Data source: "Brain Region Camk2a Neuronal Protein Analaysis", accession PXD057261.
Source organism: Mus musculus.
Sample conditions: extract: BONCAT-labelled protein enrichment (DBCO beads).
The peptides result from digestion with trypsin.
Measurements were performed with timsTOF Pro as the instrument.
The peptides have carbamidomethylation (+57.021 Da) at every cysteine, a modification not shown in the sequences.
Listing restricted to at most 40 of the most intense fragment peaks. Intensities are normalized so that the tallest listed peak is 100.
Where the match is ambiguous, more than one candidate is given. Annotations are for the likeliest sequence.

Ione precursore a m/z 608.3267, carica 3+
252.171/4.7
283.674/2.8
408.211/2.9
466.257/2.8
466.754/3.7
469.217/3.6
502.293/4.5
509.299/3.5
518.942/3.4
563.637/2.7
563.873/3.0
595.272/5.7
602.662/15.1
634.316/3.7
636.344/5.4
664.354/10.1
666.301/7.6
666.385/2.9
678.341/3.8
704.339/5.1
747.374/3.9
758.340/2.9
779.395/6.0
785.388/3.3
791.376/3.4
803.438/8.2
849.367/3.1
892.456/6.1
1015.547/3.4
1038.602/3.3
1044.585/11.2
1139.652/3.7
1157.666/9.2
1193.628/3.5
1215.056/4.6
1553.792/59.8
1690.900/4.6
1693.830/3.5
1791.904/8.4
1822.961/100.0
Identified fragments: y5 (595.272) | y6 +A (666.301) | y7 +L (779.395) | y12++ (664.354) | y14 +PE (1553.792) | b6 (666.385) | b7 +H (803.438) | b8++ +Q (466.257) | b9 +L (1044.585) | b10 +L (1157.666) | b2-H2O (252.171) | b10-H2O (1139.652) | p-NH3+++ (602.662) | p (1822.961)
Call: (fo)-LKPEGLHQLLAGFEDK
Est. probability: 85%
Mods: formylation on the N-terminus
Molecular formula: C83H131N21O25
Calculated mass: 1821.9625 Da
Precursor error: -2.3 ppm
Matched intensity: 71%
Cleavages seen: 8 of 15
Source protein: Inosine triphosphate pyrophosphatase (Itpa, Q9D892)
Position in protein: 95-110
Observed mass: 1821.958 Da
Stretches of unproven order: L1-K2, P3-E4, G5-L6, G12-K16